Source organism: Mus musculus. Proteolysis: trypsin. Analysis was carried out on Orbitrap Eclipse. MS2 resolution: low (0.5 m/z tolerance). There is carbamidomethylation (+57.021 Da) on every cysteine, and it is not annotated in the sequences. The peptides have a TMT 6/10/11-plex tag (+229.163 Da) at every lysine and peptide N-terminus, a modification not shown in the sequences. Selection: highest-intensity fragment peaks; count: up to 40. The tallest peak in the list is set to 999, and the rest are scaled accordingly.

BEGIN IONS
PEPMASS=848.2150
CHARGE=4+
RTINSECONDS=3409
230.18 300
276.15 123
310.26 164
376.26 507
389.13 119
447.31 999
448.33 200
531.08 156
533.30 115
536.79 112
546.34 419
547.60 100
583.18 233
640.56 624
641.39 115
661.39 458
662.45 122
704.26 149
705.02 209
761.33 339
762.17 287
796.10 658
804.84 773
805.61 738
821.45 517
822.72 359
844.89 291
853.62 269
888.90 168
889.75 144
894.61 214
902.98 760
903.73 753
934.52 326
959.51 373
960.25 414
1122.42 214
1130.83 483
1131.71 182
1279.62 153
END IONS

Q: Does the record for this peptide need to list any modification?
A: No reportable modification.

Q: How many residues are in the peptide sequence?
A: 23 residues in total.

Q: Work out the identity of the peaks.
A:
376.26 y1 +K
447.31 y2 +A
546.34 y3 +V
661.39 y4 +D
821.45 y5 +C
934.52 y6 +L
533.30 b4 2+
583.18 b5 2+ +V
1279.62 b6 +D
640.56 b6 2+
704.26 b7 2+ +Q
761.33 b8 2+ +N
804.84 b9 2+ +S
853.62 b10 2+ +P
902.98 b11 2+ +V
959.51 b12 2+ +L
1130.83 b15 2+ +LND
448.33 y2 isotope
662.45 y4 isotope

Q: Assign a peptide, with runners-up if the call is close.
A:
#1 YKEWVDQNSPVLLNDPVLCDVAK | 0.99